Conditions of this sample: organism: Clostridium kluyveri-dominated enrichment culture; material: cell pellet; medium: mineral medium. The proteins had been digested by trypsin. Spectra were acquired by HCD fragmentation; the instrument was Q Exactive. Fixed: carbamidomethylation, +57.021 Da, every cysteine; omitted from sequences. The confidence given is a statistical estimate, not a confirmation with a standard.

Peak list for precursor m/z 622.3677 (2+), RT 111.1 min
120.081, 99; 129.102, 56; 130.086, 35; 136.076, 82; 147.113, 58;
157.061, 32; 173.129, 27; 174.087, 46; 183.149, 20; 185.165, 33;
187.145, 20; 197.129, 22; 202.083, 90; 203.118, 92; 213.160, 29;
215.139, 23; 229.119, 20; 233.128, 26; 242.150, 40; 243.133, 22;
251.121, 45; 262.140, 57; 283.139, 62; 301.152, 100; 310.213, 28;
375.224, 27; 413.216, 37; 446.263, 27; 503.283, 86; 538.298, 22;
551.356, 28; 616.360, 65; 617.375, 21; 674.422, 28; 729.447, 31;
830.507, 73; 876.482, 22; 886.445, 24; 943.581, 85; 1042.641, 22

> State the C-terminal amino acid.
Lysine (K).

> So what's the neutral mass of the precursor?
Neutral mass = 2 × (m/z − 1.00728) = 1242.721 Da.

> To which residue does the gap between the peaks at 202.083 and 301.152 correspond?
Gap: 99.069 | Match: valine (V) | Residue mass: 99.068

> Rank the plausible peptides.
NSVLTLLGALDK
Chance of being right: 0.99
Runners-up: none in contention

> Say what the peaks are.
y1-H2O	129.102
y1-NH3	130.086
y1	147.113
a2	174.087
VL-CO internal	185.165
LT-CO internal	187.145
LT-H2O internal	197.129
b2	202.083
VL internal	213.160
LT internal	215.139
LD internal	229.119
LGA internal	242.150
y2	262.140
b3-H2O	283.139
b3	301.152
y3	375.224
y4	446.263
y5	503.283
y6	616.360
y7	729.447
y8	830.507
y9	943.581
y10	1042.641

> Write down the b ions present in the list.
b2 and b3.